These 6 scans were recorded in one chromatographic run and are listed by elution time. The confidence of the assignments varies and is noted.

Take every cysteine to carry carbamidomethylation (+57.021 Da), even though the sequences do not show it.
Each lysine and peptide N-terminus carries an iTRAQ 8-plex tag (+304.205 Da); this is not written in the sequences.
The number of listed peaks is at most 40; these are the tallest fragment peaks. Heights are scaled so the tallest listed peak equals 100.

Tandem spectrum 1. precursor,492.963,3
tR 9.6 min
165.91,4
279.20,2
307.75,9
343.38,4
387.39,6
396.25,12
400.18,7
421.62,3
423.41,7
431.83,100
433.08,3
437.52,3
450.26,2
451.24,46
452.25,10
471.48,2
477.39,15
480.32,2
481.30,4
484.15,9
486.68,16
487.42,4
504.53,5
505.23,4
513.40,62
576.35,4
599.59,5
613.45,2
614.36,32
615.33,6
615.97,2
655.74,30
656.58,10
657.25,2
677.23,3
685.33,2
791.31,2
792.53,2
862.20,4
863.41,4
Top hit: ASLTNAYK via the M+1 peak
Assignment confidence: secure
Competing matches: n/a
Calculated mass: 1474.8605 Da | From protein: Nucleoporin NUP116/NSP116 (NUP116, Q02630) | Taxon: Saccharomyces cerevisiae
Identified fragments: 307.75: y2²⁺; 343.38: y3²⁺; 396.25: b5²⁺; 400.18: y4²⁺; 431.83: b6²⁺; 451.24: y1; 452.25: y1 13C; 486.68: precursor-H2O³⁺; 513.40: b7²⁺; 576.35: b3; 614.36: y2; 615.33: y2 13C; 677.23: b4; 685.33: y3; 791.31: b5

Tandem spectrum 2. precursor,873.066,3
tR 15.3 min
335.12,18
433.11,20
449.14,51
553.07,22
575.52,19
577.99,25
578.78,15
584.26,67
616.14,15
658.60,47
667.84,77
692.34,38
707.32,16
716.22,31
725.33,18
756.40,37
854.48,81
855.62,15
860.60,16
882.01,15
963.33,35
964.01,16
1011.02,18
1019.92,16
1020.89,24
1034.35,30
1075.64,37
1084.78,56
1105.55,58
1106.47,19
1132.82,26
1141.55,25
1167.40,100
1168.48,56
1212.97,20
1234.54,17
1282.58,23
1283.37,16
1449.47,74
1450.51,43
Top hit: QLNDDGSAQTDPSEYLENCR via the M+1 peak
Assignment confidence: secure
Competing matches: n/a
Calculated mass: 2615.1712 Da | From protein: tRNA-dihydrouridine(20) synthase [NAD(P)+] (SMM1, P53720) | Taxon: Saccharomyces cerevisiae
Identified fragments: 335.12: y2; 433.11: b1; 449.14: y3; 577.99: y4; 584.26: y9²⁺; 667.84: b10²⁺; 692.34: y11²⁺; 716.22: b11-H2O²⁺; 725.33: b11²⁺; 756.40: y12²⁺; 854.48: y6; 855.62: y6 13C; 882.01: b14²⁺; 963.33: b15²⁺; 1011.02: b16-H2O²⁺; 1019.92: b16²⁺; 1034.35: b7; 1075.64: b17-H2O²⁺; 1084.78: b17²⁺; 1105.55: b8; 1106.47: b8 13C; 1141.55: b18²⁺; 1167.40: y9; 1168.48: y9 13C; 1212.97: b19-H2O²⁺ or b19-NH3²⁺; 1282.58: y10; 1449.47: b11; 1450.51: b11 13C

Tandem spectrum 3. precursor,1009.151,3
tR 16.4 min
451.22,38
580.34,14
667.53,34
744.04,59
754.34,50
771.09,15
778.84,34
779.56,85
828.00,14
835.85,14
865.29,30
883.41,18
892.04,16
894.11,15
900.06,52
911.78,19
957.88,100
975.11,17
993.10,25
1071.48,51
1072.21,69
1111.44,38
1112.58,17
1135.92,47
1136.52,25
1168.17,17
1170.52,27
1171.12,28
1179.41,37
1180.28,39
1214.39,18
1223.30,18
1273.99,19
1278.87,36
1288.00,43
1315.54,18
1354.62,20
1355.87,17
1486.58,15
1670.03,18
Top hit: EHDEIEEQGDALQDVEESSEK via the M+1 peak
Assignment confidence: probable
Competing matches: EHDEIEEQGDALQ[Deamidated]DVEESSEK - outside chance
Calculated mass: 3023.4305 Da | From protein: DNA polymerase epsilon subunit D (DPB4, Q04603) | Taxon: Saccharomyces cerevisiae
Identified fragments (best match): 451.22: y1; 580.34: y2; 744.04: b10²⁺; 754.34: y4; 779.56: b11²⁺; 835.85: b12²⁺; 883.41: y5; 900.06: b13²⁺; 957.88: b14²⁺; 1071.48: b16²⁺; 1111.44: y7; 1112.58: y7 13C; 1135.92: b17²⁺; 1170.52: y18²⁺ or b18-H2O²⁺; 1179.41: b18²⁺; 1214.39: b19-H2O²⁺ or b19-NH3²⁺; 1223.30: b19²⁺; 1288.00: b20²⁺; 1354.62: y9; 1486.58: b10

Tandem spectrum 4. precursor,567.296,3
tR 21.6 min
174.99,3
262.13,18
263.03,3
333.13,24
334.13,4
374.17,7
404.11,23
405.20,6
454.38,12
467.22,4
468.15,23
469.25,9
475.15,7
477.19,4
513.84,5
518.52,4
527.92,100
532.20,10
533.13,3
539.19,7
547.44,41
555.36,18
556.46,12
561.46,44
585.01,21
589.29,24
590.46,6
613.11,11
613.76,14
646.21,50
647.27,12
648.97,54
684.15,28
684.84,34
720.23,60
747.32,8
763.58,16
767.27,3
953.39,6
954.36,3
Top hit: VFTS[Formyl]WTGGGAAASR
Assignment confidence: uncertain
Competing matches: VFT[Formyl]SWTGGGAAASR - outside chance
From protein: Protease 1 (P15636) | Taxon: Achromobacter lyticus
Identified fragments (best match): 174.99: y1; 262.13: y2; 333.13: y3; 374.17: y9²⁺; 404.11: y4; 405.20: y4 13C; 467.22: y10²⁺; 475.15: y5; 477.19: b5²⁺; 527.92: b6²⁺; 532.20: y6; 533.13: y6 13C; 547.44: b7-H2O²⁺; 561.46: precursor-H2O³⁺; 585.01: b8²⁺; 589.29: y7; 590.46: y7 13C; 613.76: b9²⁺; 646.21: y8; 647.27: y8 13C; 648.97: y13²⁺ or b10²⁺; 684.84: b11²⁺; 720.23: b12²⁺; 747.32: y9; 763.58: b13²⁺; 767.27: b4; 953.39: b5; 954.36: b5 13C

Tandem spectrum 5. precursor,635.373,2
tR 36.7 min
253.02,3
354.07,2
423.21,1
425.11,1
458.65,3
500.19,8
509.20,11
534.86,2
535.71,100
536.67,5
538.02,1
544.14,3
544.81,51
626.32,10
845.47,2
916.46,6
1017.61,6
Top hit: LLSNLATAY
Assignment confidence: probable
Competing matches: n/a
Calculated mass: 1268.7283 Da | From protein: Orotate phosphoribosyltransferase 1 (URA5, P13298) | Taxon: Saccharomyces cerevisiae | Cleavage: one end was not made by the enzyme
Identified fragments: 253.02: y2; 354.07: y3; 425.11: y4; 626.32: precursor-H2O²⁺; 845.47: b5; 916.46: b6; 1017.61: b7

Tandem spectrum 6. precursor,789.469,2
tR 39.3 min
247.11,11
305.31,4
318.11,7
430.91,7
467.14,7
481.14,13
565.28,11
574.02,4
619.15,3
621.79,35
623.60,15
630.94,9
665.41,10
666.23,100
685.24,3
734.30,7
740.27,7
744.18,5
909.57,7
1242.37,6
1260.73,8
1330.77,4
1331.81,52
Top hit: VPIALYVSLAPM
Assignment confidence: probable
Competing matches: n/a
Calculated mass: 1576.9205 Da | From protein: DNA-directed RNA polymerase I subunit RPA43 (RPA43, P46669) | Taxon: Saccharomyces cerevisiae | Cleavage: one end was not made by the enzyme
Identified fragments: 247.11: y2; 318.11: y3; 1260.73: b9; 1331.81: b10

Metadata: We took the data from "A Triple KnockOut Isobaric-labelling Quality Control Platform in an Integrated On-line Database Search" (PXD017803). The origin of the sample is Saccharomyces cerevisiae. The proteins underwent trypsin digestion. The spectra were recorded with CID fragmentation. MS2 resolution: low (0.5 m/z tolerance).